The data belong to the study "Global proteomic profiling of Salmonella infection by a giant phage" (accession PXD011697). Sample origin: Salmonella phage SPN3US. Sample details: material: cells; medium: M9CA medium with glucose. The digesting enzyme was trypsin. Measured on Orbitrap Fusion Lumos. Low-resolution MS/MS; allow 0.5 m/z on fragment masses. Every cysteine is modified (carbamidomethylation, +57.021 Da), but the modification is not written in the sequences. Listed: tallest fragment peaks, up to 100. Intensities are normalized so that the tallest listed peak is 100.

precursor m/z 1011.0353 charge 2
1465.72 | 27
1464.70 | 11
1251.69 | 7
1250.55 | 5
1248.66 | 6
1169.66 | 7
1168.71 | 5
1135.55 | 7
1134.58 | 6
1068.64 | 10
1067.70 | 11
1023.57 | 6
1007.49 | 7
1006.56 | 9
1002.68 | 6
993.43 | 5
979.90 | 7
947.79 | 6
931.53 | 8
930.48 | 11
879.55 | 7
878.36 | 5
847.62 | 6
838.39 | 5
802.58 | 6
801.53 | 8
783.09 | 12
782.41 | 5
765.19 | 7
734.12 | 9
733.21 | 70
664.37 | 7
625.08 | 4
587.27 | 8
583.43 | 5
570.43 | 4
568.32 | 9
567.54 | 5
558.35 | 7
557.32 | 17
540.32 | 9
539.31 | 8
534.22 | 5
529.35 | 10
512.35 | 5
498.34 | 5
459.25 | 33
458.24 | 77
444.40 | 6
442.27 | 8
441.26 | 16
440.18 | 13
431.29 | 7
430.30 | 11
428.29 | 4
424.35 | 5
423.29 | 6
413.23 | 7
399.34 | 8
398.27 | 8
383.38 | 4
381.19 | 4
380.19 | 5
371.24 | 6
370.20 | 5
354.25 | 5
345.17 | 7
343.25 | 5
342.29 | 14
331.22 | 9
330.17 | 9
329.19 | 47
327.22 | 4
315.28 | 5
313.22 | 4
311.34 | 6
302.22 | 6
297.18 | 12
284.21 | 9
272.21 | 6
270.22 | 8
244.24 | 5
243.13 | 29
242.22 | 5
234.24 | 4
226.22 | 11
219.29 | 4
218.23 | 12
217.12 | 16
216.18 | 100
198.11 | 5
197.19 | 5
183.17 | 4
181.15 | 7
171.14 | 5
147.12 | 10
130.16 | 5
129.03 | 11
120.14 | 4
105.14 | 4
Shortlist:
1. SQIEVPQATHETLQQLAK (0.99)
PTMs: none
Formula: C87H145N25O30
Calculated monoisotopic mass: 2020.0589 Da
Precursor mass error: -1.4 ppm
Bond coverage: 10 of 17
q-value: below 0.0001
Measured neutral mass: 2020.056 Da
Order taken from the database: S1-Q2, P6-A8, T12-L13, Q14-A17
Ion assignments:
m/z 129.03: y1-H2O+
m/z 147.12: y1+
m/z 198.11: b2-H2O+
m/z 216.18: b2+
m/z 313.22: y3-H2O+
m/z 329.19: b3+
m/z 430.30: a4+
m/z 440.18: b4-H2O+
m/z 441.26: b4-NH3+ or y4-H2O+
m/z 458.24: b4+
m/z 529.35: a5+
m/z 539.31: b5-H2O+
m/z 540.32: b5-NH3+
m/z 557.32: b5+
m/z 558.35: b5+ isotope
m/z 570.43: y5-NH3+
m/z 587.27: y5+
m/z 733.21: y13++
m/z 801.53: y7+
m/z 930.48: y8+
m/z 1067.70: y9+
m/z 1168.71: y10+
m/z 1464.70: y13+